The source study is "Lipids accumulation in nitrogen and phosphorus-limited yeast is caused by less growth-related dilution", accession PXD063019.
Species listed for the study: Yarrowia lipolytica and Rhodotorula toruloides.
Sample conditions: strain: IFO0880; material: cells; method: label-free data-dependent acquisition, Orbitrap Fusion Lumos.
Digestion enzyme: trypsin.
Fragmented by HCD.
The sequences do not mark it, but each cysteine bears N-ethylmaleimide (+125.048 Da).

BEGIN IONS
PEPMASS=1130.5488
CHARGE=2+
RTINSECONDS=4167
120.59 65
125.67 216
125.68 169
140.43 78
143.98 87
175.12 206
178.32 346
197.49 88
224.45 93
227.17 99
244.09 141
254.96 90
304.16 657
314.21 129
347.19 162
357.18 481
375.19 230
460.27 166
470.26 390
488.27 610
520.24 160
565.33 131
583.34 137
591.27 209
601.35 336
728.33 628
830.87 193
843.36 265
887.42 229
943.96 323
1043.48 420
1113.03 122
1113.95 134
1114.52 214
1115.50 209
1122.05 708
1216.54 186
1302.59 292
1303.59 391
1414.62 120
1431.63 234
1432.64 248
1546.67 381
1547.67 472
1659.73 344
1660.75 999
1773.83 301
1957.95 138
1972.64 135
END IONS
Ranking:
* SSSILILDESTASLDHATDER (prob. 0.99)
Formula: C93H154N26O39; Theoretical neutral mass: 2259.0866 Da; Bond coverage: 14 of 20; Measured neutral mass: 2259.083 Da; Order not shown by the fragments: S1-I4, S10-T11, S13-L14, T18-D19
Explained peaks:
175.12 y1
227.17 internal IL
244.09 b3-H2O
304.16 y2
314.21 internal SIL
347.19 a4
357.18 b4-H2O
375.19 b4
460.27 a5
470.26 b5-H2O
488.27 b5
520.24 y4
583.34 b6-H2O
591.27 y5
601.35 b6
728.33 y6
843.36 y7
1043.48 y9
1114.52 y10
1122.05 precursor-NH3^2+
1302.59 y12
1303.59 y12 iso1
1414.62 y13-NH3
1431.63 y13
1432.64 y13 iso1
1546.67 y14
1547.67 y14 iso1
1659.73 y15